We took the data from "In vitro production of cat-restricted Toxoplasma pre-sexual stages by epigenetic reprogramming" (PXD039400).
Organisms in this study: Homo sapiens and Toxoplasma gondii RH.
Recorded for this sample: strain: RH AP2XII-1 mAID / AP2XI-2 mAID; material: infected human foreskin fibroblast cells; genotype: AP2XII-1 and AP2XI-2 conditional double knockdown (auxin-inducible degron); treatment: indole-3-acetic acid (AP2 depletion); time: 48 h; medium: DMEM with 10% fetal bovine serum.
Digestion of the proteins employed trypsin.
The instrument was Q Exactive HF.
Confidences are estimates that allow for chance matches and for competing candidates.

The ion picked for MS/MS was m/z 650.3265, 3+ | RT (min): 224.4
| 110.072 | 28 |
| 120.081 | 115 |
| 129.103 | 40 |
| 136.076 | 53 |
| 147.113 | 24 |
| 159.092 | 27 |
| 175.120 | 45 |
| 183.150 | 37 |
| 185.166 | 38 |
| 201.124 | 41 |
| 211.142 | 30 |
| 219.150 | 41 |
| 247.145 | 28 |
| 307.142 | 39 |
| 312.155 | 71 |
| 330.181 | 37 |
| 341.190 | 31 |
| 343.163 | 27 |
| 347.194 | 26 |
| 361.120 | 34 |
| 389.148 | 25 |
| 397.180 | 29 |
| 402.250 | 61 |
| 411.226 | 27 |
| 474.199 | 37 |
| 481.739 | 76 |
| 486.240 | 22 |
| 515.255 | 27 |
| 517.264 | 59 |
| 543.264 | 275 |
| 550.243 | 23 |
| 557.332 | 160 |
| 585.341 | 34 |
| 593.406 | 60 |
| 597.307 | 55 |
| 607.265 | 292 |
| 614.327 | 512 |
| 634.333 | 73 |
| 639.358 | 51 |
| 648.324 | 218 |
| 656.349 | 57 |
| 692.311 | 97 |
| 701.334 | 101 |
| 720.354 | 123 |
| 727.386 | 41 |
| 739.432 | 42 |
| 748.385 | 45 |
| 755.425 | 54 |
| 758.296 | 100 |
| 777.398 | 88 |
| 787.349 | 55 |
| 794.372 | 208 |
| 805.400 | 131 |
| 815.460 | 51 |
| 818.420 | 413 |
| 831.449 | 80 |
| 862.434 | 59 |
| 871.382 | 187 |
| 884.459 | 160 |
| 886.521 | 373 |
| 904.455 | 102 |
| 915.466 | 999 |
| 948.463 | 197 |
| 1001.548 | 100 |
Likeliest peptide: AFIC(+57.02)EALPVDLIGM(+15.99)NNR - good, 90%
Modifications: carbamidomethylation on C4 and oxidation on M14; Intensity explained: 24%; Cleavages seen: 7 of 16; Source protein: Ribonucleoside-diphosphate reductase small subunit (BN1205_036750, B6KVW8); Position in protein: 304-320; Species: Toxoplasma gondii
Assigned peaks:
y1	175.120
y4	550.243
y5	607.265
y6	720.354
y8	948.463
b6	692.311
b7	805.400
y5-CH4SO	543.264
y8-CH4SO	884.459
y12-NH3++	656.349
a7	777.398
immonium F	120.081